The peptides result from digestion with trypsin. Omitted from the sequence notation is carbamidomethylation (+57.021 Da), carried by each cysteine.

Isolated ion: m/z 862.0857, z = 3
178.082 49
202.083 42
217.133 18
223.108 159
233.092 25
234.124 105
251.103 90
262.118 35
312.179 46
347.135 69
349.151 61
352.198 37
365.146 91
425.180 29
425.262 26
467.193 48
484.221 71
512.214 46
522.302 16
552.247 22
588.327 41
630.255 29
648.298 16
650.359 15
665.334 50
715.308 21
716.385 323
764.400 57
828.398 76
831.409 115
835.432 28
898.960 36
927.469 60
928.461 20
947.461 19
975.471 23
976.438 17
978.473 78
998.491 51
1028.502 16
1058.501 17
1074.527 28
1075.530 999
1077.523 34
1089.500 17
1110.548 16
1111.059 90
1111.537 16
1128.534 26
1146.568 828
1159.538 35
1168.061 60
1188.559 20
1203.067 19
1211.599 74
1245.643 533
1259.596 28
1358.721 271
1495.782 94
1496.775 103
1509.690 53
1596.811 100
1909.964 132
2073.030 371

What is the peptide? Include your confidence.
YSNFYNAQTHLVAPFDQYLHR - confident, 99%

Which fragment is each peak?
- internal SN, 202.083
- a2, 223.108
- b2-H2O, 233.092
- internal NF-CO, 234.124
- b2, 251.103
- internal NF, 262.118
- y2, 312.179
- b3-H2O, 347.135
- internal SNF, 349.151
- internal THL, 352.198
- b3, 365.146
- internal NFY, 425.180
- y3, 425.262
- a4, 484.221
- b4, 512.214
- y4, 588.327
- y5, 716.385
- y6, 831.409
- y7, 978.473
- y17-NH3 2+, 1028.502
- y8-NH3, 1058.501
- y8, 1075.530
- y18 2+, 1110.548
- b19-NH3 2+, 1128.534
- y9, 1146.568
- y10, 1245.643
- y11, 1358.721
- y12, 1495.782
- y12 isotope, 1496.775
- y13, 1596.811
- y16, 1909.964
- y17, 2073.030

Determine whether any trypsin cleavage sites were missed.
No missed sites.